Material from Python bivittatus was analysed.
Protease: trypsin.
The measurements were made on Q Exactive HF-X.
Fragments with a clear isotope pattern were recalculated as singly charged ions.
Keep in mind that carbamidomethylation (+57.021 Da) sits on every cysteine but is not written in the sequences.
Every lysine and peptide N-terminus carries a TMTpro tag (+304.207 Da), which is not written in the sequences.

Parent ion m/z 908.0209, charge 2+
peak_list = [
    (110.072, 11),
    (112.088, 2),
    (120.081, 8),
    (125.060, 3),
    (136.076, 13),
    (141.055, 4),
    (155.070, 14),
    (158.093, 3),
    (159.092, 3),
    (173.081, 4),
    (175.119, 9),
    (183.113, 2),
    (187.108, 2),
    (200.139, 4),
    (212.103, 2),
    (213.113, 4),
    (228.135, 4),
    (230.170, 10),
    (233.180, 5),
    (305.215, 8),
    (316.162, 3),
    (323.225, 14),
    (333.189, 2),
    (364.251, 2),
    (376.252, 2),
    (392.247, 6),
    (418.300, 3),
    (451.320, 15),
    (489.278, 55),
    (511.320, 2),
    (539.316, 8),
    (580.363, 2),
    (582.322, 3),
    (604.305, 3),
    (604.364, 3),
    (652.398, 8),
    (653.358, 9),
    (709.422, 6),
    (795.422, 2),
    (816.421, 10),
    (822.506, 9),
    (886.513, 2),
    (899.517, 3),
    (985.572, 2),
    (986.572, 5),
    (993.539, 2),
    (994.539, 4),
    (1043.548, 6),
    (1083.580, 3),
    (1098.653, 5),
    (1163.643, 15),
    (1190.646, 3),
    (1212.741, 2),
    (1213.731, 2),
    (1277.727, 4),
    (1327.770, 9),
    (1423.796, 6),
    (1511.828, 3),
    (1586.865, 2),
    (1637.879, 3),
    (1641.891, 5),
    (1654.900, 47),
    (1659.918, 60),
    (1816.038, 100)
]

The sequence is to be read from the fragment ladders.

In neutral form, the 2+ precursor at m/z 908.0209 has a mass of 1814.027 Da.

y ions in order from the C-terminus, measured from water plus a proton (19.018):
y1 175.119: +156.101 = R
y3 333.189: +158.070 = possibly A + S, or G + T
y? 489.278: +156.089 = possibly R, or G + V
y? 604.305: +115.027 = D
y? 993.539: +389.234 = a gap of unknown composition
y? 1163.643: +170.104 = possibly A + V, or G + L/I
y? 1423.796: +260.153 = possibly F + L/I
Final y -> MH+: 391.24 = S with the terminal +304.21

b series from the N-terminal end, starting value H+ (1.007):
b1 392.247: +391.240 = S with the terminal +304.21
b2 539.316: +147.069 = F
b3 652.398: +113.082 = L/I
b4 709.422: +57.024 = G
b5 822.506: +113.084 = L/I
b6 985.572: +163.066 = Y
b7 1098.653: +113.081 = L/I

The complement of y 604.305 lies 113.08 from b 1098.653: L/I

Result: SFLGLYLLD[156.089 Da][158.070 Da]R, incomplete where a mass is shown. I and L are not distinguished.

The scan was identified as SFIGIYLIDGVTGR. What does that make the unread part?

- GV: calculated 156.090, observed 156.089
- TG: calculated 158.069, observed 158.070
Peptide mass: 1814.026 Da (calculated).

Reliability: 0.99
Interpreted peaks:
mz,ion
112.09,R-NH3 immonium
120.08,F immonium
136.08,Y immonium
158.09,y1-NH3+
175.12,y1+
305.22,intact tag
316.16,y3-NH3+
333.19,y3+
364.25,a1+
392.25,b1+
489.28,y5+
511.32,a2+
539.32,b2+
582.32,y11++
604.31,y6+
652.40,b3+
709.42,b4+
822.51,b5+
899.52,precursor-NH3++
985.57,b6+
993.54,y9+
1098.65,b7+
1163.64,y11+
1423.80,y13+